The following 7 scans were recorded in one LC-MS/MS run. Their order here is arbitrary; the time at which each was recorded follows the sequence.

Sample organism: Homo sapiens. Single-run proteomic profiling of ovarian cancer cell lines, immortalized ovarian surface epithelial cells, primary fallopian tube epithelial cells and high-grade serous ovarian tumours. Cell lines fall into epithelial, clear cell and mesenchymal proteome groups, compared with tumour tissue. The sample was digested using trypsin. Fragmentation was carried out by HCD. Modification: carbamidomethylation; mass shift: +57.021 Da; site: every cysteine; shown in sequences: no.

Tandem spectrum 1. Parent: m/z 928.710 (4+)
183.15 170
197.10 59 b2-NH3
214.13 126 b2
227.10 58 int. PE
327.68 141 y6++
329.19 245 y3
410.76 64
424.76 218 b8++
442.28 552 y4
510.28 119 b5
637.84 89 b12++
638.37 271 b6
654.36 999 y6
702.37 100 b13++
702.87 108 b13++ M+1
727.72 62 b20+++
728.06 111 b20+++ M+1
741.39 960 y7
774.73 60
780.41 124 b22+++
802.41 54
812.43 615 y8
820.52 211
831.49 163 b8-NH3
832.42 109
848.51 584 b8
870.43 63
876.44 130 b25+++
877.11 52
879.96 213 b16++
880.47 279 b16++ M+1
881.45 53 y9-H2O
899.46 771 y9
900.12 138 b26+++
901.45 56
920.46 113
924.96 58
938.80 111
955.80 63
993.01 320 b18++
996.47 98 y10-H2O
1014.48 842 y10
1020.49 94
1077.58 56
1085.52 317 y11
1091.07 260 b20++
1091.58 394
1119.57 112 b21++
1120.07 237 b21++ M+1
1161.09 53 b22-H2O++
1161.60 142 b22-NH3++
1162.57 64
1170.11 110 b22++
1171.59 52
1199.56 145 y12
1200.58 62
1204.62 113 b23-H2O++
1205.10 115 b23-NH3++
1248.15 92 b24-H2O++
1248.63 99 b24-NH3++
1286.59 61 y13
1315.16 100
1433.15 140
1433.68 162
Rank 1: GRPQAKPIPEAEEAQRPEPVGTSSNADSASPDLGPR - very strong
Eluted at 120.3 min

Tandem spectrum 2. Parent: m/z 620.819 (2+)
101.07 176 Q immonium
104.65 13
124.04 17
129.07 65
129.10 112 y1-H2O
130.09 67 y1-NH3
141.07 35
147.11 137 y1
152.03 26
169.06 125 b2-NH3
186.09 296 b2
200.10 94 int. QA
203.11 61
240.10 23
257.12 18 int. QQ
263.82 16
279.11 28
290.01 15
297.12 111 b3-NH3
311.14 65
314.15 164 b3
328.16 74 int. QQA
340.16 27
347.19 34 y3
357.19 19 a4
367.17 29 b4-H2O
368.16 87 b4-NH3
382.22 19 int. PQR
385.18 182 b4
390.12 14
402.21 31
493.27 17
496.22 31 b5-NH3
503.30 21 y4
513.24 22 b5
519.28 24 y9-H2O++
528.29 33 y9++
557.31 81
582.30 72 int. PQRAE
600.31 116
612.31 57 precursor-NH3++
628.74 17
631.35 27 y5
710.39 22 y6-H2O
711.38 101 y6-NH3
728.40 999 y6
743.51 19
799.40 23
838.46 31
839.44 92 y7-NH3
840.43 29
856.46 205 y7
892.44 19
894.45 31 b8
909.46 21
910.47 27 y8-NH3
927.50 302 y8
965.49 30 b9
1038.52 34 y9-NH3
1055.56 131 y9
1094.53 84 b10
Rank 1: GQQAQPQRAEK - very strong
Eluted at 18.2 min

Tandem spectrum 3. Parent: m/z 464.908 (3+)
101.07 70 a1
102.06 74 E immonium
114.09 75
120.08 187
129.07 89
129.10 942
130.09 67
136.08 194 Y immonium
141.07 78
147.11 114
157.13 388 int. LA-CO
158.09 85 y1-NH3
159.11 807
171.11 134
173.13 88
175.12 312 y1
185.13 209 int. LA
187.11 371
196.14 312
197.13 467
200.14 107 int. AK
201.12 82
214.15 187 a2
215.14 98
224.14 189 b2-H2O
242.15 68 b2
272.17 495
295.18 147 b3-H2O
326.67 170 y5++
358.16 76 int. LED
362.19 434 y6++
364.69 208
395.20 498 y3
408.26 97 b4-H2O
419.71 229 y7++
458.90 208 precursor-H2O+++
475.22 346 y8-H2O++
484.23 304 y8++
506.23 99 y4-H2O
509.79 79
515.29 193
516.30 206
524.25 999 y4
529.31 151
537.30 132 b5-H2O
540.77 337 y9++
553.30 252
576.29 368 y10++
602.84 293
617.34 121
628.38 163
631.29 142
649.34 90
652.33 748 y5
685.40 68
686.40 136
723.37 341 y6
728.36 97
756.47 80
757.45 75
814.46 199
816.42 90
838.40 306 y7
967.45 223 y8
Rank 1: QLALEDAKEGYR - very strong
Eluted at 106.0 min

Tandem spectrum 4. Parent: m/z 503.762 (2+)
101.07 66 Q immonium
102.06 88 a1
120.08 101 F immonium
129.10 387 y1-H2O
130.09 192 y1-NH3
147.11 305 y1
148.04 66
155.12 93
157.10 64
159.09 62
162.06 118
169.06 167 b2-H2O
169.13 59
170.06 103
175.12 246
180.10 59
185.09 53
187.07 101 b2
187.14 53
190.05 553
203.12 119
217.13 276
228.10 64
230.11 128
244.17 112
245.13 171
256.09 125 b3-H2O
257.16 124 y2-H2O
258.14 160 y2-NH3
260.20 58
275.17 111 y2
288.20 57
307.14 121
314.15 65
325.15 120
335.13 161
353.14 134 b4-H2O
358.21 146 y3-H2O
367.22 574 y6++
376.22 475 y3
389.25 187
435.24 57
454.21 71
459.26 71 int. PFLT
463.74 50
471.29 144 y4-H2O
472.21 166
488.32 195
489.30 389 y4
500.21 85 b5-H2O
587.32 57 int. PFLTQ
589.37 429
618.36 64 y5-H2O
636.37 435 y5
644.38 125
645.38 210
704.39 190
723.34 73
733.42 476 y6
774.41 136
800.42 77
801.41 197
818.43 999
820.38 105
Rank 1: EGSPFLTQK - very strong
Eluted at 101.9 min

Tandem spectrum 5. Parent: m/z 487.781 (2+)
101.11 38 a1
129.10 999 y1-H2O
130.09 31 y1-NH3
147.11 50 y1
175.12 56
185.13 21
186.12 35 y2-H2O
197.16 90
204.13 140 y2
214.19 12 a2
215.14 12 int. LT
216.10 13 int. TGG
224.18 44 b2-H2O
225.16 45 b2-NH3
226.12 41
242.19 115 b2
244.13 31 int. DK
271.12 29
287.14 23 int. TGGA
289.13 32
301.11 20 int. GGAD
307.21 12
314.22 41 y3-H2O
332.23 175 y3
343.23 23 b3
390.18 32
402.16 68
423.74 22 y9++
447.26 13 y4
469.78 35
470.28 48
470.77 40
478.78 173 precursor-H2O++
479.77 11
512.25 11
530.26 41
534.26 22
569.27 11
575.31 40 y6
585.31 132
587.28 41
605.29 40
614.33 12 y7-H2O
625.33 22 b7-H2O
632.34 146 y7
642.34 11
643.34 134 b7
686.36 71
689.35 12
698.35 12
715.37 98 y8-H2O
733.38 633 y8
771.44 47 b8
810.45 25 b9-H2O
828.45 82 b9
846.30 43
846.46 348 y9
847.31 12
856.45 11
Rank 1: KLTGGADKGK - very strong
Eluted at 16.7 min

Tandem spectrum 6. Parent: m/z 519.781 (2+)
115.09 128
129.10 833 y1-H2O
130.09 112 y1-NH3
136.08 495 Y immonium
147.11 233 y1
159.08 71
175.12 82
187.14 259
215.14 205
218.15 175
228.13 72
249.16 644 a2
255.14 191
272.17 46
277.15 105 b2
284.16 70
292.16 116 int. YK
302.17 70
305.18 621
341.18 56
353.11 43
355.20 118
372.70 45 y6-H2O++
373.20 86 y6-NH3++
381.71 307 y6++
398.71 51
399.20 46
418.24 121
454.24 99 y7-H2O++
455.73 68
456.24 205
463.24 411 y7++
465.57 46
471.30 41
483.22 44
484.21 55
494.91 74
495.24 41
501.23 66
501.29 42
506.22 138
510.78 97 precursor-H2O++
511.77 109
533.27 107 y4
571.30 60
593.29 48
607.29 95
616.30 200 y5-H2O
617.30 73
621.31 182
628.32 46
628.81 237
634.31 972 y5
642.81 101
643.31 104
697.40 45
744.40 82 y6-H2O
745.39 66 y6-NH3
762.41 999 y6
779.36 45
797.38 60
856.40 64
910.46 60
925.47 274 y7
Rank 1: IYKTDRDK - very strong
Eluted at 19.5 min

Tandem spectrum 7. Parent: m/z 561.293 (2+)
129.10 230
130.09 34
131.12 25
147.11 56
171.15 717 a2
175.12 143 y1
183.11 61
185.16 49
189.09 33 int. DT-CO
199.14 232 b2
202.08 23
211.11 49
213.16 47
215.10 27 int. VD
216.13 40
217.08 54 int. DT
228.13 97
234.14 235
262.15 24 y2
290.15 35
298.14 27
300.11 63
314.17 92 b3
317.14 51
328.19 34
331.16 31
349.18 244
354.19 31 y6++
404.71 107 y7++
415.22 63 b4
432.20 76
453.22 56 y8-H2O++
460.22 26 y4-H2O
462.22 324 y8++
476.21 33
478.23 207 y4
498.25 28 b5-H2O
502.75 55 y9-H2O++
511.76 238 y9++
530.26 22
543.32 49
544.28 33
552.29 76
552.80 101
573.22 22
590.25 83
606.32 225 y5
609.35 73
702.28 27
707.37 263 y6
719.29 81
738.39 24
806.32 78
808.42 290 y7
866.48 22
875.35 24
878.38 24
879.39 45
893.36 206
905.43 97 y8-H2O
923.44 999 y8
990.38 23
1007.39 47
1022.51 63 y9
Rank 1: VVDTTKESSR - very strong
Eluted at 22.4 min